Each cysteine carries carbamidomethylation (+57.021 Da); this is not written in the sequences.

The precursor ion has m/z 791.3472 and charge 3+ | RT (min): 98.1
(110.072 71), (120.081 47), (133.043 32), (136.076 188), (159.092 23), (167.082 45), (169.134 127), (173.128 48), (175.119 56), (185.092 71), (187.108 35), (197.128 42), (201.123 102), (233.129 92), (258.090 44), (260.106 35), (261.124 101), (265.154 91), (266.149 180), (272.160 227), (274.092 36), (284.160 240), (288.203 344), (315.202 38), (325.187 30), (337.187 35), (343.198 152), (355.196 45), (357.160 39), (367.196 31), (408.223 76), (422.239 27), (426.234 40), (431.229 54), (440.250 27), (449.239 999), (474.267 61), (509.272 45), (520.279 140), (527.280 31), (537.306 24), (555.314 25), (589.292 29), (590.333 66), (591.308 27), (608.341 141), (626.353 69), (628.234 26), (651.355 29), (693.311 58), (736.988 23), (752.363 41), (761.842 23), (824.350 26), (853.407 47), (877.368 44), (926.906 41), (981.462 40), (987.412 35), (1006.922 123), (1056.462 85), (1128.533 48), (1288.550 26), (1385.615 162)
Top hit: YPVCVACHPCFQTYDADLR
Match probability: 0.99
Also possible: none
PTMs: only the fixed ones
Elemental formula: C103H150N28O31S3
Calculated monoisotopic mass: 2371.0184 Da
Error: +0.6 ppm
Explained intensity: 34%
Backbone bonds with an ion: 16 of 18
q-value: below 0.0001
Neutral mass: 2371.020 Da
Annotation: 110.072 imm H | 120.081 imm F | 133.043 imm C(cam) | 136.076 imm Y | 175.119 y1 | 233.129 a2 | 261.124 b2 | 288.203 y2 | 357.160 int(PVC) | 474.267 y4 | 589.292 y5 | 693.311 y11²⁺ | 736.988 y18³⁺ | 752.363 y6 | 761.842 y12²⁺ | 853.407 y7 | 877.368 y14²⁺ | 926.906 y15²⁺ | 981.462 y8 | 987.412 b8 | 1006.922 y16²⁺ | 1056.462 y17²⁺ | 1128.533 y9 | 1288.550 y10 | 1385.615 y11

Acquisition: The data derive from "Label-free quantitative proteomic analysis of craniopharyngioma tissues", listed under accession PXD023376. The analysed material came from Homo sapiens. Sample conditions: material: tumor tissue; clinical group: papillary craniopharyngioma. Digestion was done with trypsin. Recorded with HCD fragmentation (instrument: Q Exactive Plus).